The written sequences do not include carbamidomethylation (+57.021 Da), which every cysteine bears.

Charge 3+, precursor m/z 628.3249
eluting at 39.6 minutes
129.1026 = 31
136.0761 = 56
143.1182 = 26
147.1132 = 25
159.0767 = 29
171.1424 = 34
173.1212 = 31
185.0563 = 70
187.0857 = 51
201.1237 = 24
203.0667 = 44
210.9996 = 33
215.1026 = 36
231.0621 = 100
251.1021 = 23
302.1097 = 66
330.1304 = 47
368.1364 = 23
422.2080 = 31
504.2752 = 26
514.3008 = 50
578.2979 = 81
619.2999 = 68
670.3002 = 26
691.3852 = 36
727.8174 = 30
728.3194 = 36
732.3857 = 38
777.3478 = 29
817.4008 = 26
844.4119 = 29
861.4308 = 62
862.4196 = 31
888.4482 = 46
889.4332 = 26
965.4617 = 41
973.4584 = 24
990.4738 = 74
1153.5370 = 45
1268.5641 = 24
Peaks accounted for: 129.1026 = y(1)-H2O | 136.0761 = Imm-Y | 147.1132 = y(1) | 201.1237 = b(2) | 422.2080 = y(4) | 514.3008 = y(6)-CH4SO | 578.2979 = y(6) | 691.3852 = y(7) | 965.4617 = b(9)
Call: TVEKN[+0.9840]GYTAVQLGVGM[+15.9949]AK
Confidence: 80%

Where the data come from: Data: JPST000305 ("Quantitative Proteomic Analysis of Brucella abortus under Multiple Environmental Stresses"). The sample under study is from Brucella abortus. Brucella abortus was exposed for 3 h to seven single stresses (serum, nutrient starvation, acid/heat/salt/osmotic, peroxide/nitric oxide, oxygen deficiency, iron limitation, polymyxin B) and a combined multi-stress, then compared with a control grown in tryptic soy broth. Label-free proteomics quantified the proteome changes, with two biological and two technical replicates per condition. Conditions of this sample: strain: 104-M; material: cells. Digest: trypsin. The instrument was Q Exactive.